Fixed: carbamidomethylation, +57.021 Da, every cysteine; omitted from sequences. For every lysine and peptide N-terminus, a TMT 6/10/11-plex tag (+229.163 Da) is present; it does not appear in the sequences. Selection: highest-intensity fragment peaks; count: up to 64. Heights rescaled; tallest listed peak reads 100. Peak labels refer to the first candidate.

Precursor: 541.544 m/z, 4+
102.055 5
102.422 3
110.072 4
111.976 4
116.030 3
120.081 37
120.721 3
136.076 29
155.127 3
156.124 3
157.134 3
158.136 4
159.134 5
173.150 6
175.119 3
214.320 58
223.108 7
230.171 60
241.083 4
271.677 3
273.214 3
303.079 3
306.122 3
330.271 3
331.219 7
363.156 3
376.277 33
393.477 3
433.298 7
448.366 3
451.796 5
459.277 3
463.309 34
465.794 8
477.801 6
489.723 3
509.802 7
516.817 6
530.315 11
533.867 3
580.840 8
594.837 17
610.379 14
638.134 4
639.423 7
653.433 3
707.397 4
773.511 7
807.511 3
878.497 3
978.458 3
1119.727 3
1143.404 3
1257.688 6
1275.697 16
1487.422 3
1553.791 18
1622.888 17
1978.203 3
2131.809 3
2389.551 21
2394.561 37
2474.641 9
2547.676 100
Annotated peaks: 376.277 y1 +K, 463.309 y2 +S, 610.379 y3 +F, 331.219 b1 +T, 459.277 b2 +Q, 465.794 b4 2+ +NK, 530.315 b5 2+ +E, 594.837 b6 2+ +E, 1275.697 b7 +S, 1553.791 b9 +YD, 707.397 y4-H2O, 1257.688 b7-H2O, 102.055 Imm-E, 120.081 Imm-F, 136.076 Imm-Y, 230.171 whole tag
Plausible peptides: {"TQNKEESYDFSK": 0.99}
Mods: only the fixed ones; Calculated monoisotopic mass: 2162.1464 Da; Bond coverage: 9 of 11; Protein match: Tight junction protein 2 (TJP2, Q9UDY2); Species: Homo sapiens; Precursor neutral mass: 2162.147 Da

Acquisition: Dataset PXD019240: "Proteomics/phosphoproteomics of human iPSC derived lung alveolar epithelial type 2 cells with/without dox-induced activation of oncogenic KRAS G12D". The origin of the sample is Homo sapiens. Sample details: strain: iPSC line with NKX2-1 GFP and SFTPC tdTomato reporters; material: iPSC-derived alveolar epithelial type 2 cells; genotype: doxycycline-inducible KRAS G12D in AAVS1; extract: whole proteome; tmt mix: doxycycline vs vehicle. Peptides were produced with trypsin as the protease. Acquisition was done on Q Exactive HF-X. Processing: isotope clusters collapsed and converted to charge 1; other peaks left as measured.